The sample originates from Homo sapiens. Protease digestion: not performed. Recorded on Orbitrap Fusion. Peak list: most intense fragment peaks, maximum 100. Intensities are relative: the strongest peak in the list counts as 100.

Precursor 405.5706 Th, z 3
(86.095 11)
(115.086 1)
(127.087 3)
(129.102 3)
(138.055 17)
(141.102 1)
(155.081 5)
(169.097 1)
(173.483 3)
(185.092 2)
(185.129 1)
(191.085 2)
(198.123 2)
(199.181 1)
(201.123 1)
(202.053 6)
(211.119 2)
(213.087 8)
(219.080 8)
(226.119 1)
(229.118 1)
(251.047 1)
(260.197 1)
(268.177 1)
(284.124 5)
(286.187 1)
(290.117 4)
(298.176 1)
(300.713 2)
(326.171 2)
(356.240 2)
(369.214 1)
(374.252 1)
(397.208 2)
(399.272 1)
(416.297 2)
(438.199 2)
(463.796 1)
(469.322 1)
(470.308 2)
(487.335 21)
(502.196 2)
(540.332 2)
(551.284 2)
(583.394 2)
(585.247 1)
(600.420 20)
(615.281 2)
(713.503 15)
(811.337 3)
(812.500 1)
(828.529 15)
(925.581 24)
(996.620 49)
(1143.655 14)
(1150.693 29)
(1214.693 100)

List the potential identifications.
AM(ox)APDILARKL (prob. 0.99)

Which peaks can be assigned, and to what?
1214.69 precursor | 996.62 y9 | 925.58 y8 | 487.34 y4 | 600.42 y5 | 828.53 y7 | 713.50 y6 | 1143.66 y10 | 86.10 immonium L/I | 219.08 b2 | 213.09 PD internal | 284.12 APD internal | 155.08 b2-CH4SO | 290.12 b3 | 502.20 b5 | 551.28 b6-CH4SO | 191.09 a2 | 356.24 ARK internal | 615.28 b6 | 416.30 y3 | 326.17 PDI internal | 185.09 PD-CO internal | 470.31 y4-NH3 | 438.20 b5-CH4SO | 397.21 APDI internal | 583.39 y5-NH3 | 300.71 y5 2+ | 260.20 y2 | 399.27 y3-NH3 | 141.10 AP-CO internal | 201.12 DI-CO internal | 469.32 y4-H2O | 226.12 b3-CH4SO | 229.12 DI internal | 185.13 LA internal | 169.10 AP internal